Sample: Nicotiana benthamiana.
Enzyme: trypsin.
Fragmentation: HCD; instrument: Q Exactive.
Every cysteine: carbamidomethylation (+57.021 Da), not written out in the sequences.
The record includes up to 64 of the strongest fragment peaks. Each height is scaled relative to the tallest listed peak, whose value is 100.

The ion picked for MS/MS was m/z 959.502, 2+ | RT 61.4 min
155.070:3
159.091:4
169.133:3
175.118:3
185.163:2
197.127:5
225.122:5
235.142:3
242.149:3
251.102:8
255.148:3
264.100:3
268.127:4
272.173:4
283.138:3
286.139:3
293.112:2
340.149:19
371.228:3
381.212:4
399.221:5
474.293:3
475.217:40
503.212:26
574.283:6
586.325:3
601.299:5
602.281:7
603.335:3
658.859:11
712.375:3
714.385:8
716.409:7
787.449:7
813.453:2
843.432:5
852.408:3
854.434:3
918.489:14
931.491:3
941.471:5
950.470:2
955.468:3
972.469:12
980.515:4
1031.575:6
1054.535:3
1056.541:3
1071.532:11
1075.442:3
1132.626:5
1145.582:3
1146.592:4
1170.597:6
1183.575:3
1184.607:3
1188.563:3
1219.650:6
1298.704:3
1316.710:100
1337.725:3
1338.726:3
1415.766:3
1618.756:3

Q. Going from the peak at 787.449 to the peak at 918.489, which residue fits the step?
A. A difference of 131.040 is observed; it matches methionine (M), residue mass 131.040.

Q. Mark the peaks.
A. 474.293 = y4 | 603.335 = y5 +E | 716.409 = y6 +L | 787.449 = y7 +A | 918.489 = y8 +M | 1031.575 = y9 +I | 1132.626 = y10 +T | 1219.650 = y11 +S | 1316.710 = y12 +P | 658.859 = y12^2 | 1415.766 = y13 +V | 225.122 = b2 +[Gln->pyro-Glu]-QL | 340.149 = b3 +D | 503.212 = b4 +Y | 602.281 = b5 +V | 1298.704 = y12-H2O | 197.127 = a2 | 475.217 = a4 | 574.283 = a5 | 268.127 = int. PST-H2O | 286.139 = int. PST | 399.221 = int. PSTI | 601.299 = int. PSTIMA

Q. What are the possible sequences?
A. [Gln->pyro-Glu]-QLDYVPSTIMALEEVVK
Probability: 0.99
Next best: none in contention